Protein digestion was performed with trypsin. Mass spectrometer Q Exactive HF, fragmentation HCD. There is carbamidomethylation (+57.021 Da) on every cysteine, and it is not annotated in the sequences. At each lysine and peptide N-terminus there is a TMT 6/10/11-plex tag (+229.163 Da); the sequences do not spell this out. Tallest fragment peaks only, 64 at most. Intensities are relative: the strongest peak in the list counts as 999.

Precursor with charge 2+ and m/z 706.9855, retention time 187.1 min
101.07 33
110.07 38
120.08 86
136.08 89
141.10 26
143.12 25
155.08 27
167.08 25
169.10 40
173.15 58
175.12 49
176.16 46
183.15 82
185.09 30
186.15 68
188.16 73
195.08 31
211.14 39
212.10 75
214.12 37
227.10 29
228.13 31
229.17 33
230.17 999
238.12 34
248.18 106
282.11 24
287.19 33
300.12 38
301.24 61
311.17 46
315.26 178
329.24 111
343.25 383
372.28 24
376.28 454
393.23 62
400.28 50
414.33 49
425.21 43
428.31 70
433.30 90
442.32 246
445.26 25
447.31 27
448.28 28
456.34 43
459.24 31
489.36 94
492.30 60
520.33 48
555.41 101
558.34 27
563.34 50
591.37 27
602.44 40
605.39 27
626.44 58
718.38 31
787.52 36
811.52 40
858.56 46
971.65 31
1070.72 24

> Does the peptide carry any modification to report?
No, none.

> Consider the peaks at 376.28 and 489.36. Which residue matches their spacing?
Observed difference: 113.08. Matching residue: leucine or isoleucine (L/I). Residue mass: 113.08.

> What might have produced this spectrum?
{"LVIAGQLLK": "99%"}

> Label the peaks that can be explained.
101.07: imm Q | 230.17: tag ion | 315.26: a1 | 343.25: b1 | 376.28: y1 | 414.33: a2 | 442.32: b2 | 489.36: y2 | 555.41: b3 | 602.44: y3 | 626.44: b4 | 787.52: y5 | 811.52: b6 | 858.56: y6 | 971.65: y7 | 1070.72: y8

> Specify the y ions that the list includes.
y1, y2, y3, y5, y6, y7 and y8.

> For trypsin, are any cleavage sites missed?
No site was missed.